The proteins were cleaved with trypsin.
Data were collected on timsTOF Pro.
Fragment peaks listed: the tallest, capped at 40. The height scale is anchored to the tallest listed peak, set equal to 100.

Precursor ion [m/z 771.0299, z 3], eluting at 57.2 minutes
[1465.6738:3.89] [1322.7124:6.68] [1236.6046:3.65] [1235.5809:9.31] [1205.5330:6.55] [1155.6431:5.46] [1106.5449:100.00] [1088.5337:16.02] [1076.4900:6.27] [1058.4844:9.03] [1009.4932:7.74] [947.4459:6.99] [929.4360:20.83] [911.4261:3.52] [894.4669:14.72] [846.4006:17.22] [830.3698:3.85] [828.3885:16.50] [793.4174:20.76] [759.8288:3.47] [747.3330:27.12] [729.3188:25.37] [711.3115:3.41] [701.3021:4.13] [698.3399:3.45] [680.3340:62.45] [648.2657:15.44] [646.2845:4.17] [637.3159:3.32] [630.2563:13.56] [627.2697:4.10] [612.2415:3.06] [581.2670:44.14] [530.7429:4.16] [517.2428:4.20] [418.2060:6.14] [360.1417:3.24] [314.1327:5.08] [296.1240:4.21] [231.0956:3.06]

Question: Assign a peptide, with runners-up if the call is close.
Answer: VTEC[Carbamidomethyl]GTVVTEEPDTIVYENR - very strong

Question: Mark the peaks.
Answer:
int. TE: 231.0956
int. PDT-H2O: 296.1240
int. PDT: 314.1327
int. TEE: 360.1417
y3: 418.2060
y4: 581.2670
b6-H2O: 630.2563
b6: 648.2657
y5: 680.3340
b7-H2O: 729.3188
b7: 747.3330
y6: 793.4174
b8-H2O: 828.3885
b8: 846.4006
y7: 894.4669
b9-H2O: 929.4360
b9: 947.4459
y8: 1009.4932
b10-H2O: 1058.4844
b10: 1076.4900
y9-H2O: 1088.5337
y9: 1106.5449
b11: 1205.5330
y10: 1235.5809
y12: 1465.6738

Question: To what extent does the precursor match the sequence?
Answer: The calculated m/z is 771.0301, so the error is -0.3 ppm.

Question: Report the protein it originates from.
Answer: Zona pellucida sperm-binding protein 4 (Q9I9M8, Oncorhynchus mykiss), residues 297 to 316; number of other genes with the same peptide: 4.

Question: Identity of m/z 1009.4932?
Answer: m/z 1009.4932, ion y8, the last 8 residues (DTIVYENR), charge 1+.